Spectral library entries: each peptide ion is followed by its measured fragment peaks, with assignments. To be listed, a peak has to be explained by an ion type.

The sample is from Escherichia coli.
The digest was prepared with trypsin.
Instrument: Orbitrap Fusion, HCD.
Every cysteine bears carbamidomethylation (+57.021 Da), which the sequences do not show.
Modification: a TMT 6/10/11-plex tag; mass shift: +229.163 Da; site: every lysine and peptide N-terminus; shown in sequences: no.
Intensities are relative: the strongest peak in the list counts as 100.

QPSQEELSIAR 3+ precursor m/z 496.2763
-----
[446.272,100] = y4
[559.355,74] = y5
[688.397,50] = y6
[524.309,46] = b3-H2O
[817.440,40] = y7
[175.119,40] = y1
[799.422,36] = b5
[928.464,29] = b6
[246.156,22] = y2
[229.129,21] = y2-NH3
[241.082,20] = int(EE-H2O)
[173.128,12] = int(LS-CO)
[514.324,12] = a3
[201.123,11] = int(LS)
[158.092,10] = y1-NH3
[259.092,9] = int(EE)
[945.498,8] = y8
[900.466,8] = a6
[541.341,7] = y5-H2O
[652.368,5] = b4-H2O
[312.155,5] = int(ELS-H2O)
[167.081,5] = int(PS-H2O)
[911.438,5] = b6-NH3
[258.108,5] = int(QE)
[400.214,5] = y7-H2O++
[782.394,5] = b5-NH3
[429.245,4] = y4-NH3
[231.097,4] = int(EE-CO)
[157.097,4] = int(PS-CO)
[927.486,4] = y8-H2O
[240.098,4] = int(QE-H2O)
[442.193,3] = int(PSQE)
[464.248,3] = y8-H2O++
[428.261,3] = y4-H2O
[272.161,3] = int(SIA)
[330.166,3] = int(ELS)
[295.140,2] = int(PSQ-H2O)
[183.113,2] = int(LS-H2O)
[185.092,2] = int(PS)
[313.150,2] = int(PSQ)
-----
Conf.: 99%

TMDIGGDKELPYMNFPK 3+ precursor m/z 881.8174
-----
[473.335,100] = y2
[577.292,59] = b3
[703.380,49] = b9++
[760.423,28] = b10++ iso1
[759.922,27] = b10++
[1125.602,26] = y7
[919.445,25] = b7
[1013.023,21] = b14++ iso1
[376.282,19] = y1
[876.480,18] = parent-NH3+++ iso1
[331.224,16] = b1
[620.403,16] = y3
[863.502,15] = y10++ iso1
[890.481,14] = b12++ iso1
[734.446,14] = y4
[865.486,11] = y5
[889.979,10] = b12++
[863.001,9] = y10++
[1012.522,9] = b14++
[462.266,8] = b2
[261.123,8] = int(PY)
[1034.579,8] = y14++ iso1
[638.859,8] = b8++
[956.001,8] = b13++ iso1
[233.128,7] = int(PY-CO)
[303.229,7] = a1
[1406.755,7] = b9 iso1
[1405.752,6] = b9
[808.950,6] = b11++ iso1
[876.146,6] = parent-NH3+++
[506.207,5] = int(PYMN)
[487.314,5] = int(KE)
[1238.686,5] = y8
[808.448,5] = b11++
[747.397,5] = b5
[1028.549,4] = y6
[1034.077,4] = y14++
[1519.838,4] = b10 iso1
[955.503,4] = b13++
[600.398,4] = int(KEL)
[1518.835,4] = b10
[804.419,3] = b6
[434.270,3] = a2
[1108.578,3] = y7-NH3
[1377.757,2] = a9
[717.420,2] = y4-NH3
[120.081,2] = imm(F)
-----
Conf.: 99%